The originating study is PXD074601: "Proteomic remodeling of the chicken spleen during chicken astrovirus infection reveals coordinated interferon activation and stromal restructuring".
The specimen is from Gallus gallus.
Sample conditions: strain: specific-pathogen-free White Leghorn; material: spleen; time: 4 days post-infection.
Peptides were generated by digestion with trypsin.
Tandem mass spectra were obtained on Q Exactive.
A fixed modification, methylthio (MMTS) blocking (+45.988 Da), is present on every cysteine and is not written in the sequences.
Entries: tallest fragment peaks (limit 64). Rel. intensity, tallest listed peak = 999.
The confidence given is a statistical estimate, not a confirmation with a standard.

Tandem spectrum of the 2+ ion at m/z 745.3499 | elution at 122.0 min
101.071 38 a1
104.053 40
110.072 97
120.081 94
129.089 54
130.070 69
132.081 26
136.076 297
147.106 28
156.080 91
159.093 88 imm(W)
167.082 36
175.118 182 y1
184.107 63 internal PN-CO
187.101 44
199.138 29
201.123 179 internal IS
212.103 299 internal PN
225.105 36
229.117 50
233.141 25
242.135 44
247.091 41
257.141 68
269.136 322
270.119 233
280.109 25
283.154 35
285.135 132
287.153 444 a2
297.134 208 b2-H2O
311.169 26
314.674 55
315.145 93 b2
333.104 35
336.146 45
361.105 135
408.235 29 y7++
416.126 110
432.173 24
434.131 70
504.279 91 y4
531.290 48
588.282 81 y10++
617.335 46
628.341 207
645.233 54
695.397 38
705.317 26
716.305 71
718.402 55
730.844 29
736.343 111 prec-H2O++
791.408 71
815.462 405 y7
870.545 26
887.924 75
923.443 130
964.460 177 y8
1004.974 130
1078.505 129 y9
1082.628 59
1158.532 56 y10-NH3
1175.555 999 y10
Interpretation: QWPNCPTISEIR
Assignment confidence: firm, 99%
Lower-ranked matches: none in contention
Mass error: -0.1 ppm
Backbone bonds with an ion: 6 of 11
Precursor neutral mass: 1488.685 Da